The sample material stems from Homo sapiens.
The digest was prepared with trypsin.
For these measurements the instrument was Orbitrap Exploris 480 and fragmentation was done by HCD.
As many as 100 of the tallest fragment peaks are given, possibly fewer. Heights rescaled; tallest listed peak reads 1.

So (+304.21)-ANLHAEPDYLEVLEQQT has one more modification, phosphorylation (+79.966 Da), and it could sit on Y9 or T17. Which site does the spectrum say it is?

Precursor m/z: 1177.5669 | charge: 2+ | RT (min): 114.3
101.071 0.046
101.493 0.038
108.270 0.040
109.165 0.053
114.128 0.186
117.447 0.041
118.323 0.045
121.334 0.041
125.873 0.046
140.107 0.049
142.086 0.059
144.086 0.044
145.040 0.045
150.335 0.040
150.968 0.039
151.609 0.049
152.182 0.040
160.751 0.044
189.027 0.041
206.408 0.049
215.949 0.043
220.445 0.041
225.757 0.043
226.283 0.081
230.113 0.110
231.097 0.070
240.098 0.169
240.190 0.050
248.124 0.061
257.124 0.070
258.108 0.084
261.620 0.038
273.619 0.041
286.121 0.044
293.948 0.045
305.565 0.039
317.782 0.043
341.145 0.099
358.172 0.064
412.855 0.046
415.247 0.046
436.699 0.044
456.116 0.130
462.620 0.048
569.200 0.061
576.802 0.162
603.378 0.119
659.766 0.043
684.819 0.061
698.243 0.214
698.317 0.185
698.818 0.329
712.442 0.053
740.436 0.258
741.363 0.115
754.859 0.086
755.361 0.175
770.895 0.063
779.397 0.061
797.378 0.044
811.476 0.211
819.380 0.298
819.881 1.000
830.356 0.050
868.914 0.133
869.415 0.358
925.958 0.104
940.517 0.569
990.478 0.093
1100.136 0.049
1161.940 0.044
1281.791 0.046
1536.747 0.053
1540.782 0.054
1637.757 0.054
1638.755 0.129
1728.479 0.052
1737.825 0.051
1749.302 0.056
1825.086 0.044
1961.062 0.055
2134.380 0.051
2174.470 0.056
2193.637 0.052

Y9 is the modified position, so the peptide reads (+304.21)-ANLHAEPDY(+79.97)LEVLEQQT. Localization to Y9 is in line with b9++ at 698.317, b11++ at 819.380 and b12++ at 868.914; localization to T17 is not.

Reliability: 0.99
Assignments: [(101.071, "immonium Q"), (230.113, "y2-H2O+"), (231.097, "y2-NH3+"), (248.124, "y2+"), (358.172, "y3-H2O+"), (456.116, "int PDY(+79.97)"), (569.200, "int PDY(+79.97)L"), (576.802, "b8++"), (603.378, "b3+"), (698.243, "int PDY(+79.97)LE"), (698.317, "b9++"), (712.442, "a4+"), (740.436, "b4+"), (754.859, "b10++"), (811.476, "b5+"), (819.380, "b11++"), (868.914, "b12++"), (940.517, "b6+"), (1637.757, "b11+")]